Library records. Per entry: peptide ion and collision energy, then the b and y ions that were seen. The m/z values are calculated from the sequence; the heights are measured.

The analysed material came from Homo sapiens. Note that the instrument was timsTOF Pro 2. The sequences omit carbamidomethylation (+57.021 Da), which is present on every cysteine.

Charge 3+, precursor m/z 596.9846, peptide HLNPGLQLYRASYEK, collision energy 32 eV
231.627,850 <b(4)++>
251.150,285 <b(2)+>
365.193,733 <b(3)+>
439.219,415 <y(3)+>
515.272,415 <y(8)++>
519.267,514 <b(5)+>
579.301,686 <y(9)++>
596.833,826 <b(10)++>
597.288,635 <y(5)+>
632.352,471 <b(6)+>
635.843,486 <y(10)++>
664.354,490 <y(11)++>
675.867,761 <b(12)++>
712.880,999 <y(12)++>
753.389,205 <y(6)+>
757.399,490 <b(13)++>
760.410,219 <b(7)+>
769.902,901 <y(13)++>
821.920,570 <b(14)++>
826.444,486 <y(14)++>
873.494,280 <b(8)+>
916.452,173 <y(7)+>
1029.536,406 <y(8)+>
1157.595,257 <y(9)+>
1270.679,434 <y(10)+>
1424.753,448 <y(12)+>

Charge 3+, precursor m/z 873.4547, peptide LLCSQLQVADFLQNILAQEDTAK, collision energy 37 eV
563.267,271 <y(5)+>
602.297,428 <b(5)+>
691.326,763 <y(6)+>
715.381,756 <b(6)+>
762.363,999 <y(7)+>
843.439,614 <b(7)+>
875.447,535 <y(8)+>
888.462,735 <y(16)++>
942.508,385 <b(8)+>
988.531,357 <y(9)+>
1009.034,606 <y(18)++>
1102.574,542 <y(10)+>
1116.579,385 <y(20)++>
1128.572,514 <b(10)+>
1230.632,364 <y(11)+>
1343.717,528 <y(12)+>
1388.724,300 <b(12)+>

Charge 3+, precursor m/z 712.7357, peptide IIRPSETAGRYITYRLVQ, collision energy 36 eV
383.277,404 <b(3)+>
541.309,427 <b(10)++>
622.841,634 <b(11)++>
670.378,286 <y(11)++>
678.393,438 <y(5)+>
696.404,410 <b(6)+>
720.902,999 <y(12)++>
779.441,494 <y(6)+>
797.452,623 <b(7)+>
868.489,326 <b(8)+>
877.465,556 <y(15)++>
892.525,359 <y(7)+>
925.510,634 <b(9)+>
995.565,443 <b(17)++>
1055.588,123 <y(8)+>
1440.796,292 <y(12)+>